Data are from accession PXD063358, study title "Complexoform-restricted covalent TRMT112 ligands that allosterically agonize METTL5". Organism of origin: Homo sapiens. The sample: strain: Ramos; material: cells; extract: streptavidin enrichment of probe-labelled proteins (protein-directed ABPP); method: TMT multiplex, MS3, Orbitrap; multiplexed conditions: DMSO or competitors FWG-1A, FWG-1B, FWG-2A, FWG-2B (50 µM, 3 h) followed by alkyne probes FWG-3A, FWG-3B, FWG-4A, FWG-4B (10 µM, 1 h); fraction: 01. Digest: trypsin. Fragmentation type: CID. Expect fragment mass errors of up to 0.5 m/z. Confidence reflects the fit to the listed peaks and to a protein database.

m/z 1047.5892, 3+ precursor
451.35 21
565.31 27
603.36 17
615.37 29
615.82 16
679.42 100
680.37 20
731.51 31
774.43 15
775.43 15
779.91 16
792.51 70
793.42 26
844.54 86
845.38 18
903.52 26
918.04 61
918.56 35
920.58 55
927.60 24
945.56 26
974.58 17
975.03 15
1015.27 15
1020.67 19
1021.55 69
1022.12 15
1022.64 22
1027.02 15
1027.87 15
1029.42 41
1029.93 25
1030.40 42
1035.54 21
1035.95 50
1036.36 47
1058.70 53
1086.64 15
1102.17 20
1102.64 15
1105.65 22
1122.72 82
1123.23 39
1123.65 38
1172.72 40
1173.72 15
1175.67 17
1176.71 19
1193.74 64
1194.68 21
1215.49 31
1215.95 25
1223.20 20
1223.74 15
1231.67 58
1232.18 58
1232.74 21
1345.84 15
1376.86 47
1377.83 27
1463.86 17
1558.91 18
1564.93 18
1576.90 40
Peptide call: [+304.2071]-GQIQITINGFSISNGLATTQINNK[+304.2071], probability 99%
Monoisotopic mass: 3139.7487 Da
Backbone bonds with an ion: 18 of 23
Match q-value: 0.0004
Neutral mass: 3139.746 Da
Residues whose order the peaks leave open: G1-I3, G9-F10, S13-G15
Assigned peaks:
451.35 → y1
565.31 → y2
679.42 → y3
792.51 → y4
920.58 → y5
1021.55 → y6
1122.72 → y7
1193.74 → y8
1564.93 → y12
603.36 → b3
731.51 → b4
844.54 → b5
945.56 → b6
1058.70 → b7
1172.72 → b8
1376.86 → b10
1463.86 → b11
1576.90 → b12
918.04 → b15++
974.58 → b16++
1231.67 → b21++
775.43 → y4-NH3
903.52 → y5-NH3
1105.65 → y7-NH3
1176.71 → y8-NH3
927.60 → b6-H2O
1558.91 → b12-H2O
1102.17 → b19-H2O++
1345.84 → b23++ or y10-H2O
680.37 → y3 isotope
793.42 → y4 isotope
845.38 → b5 isotope
1173.72 → b8 isotope
1194.68 → y8 isotope
1377.83 → b10 isotope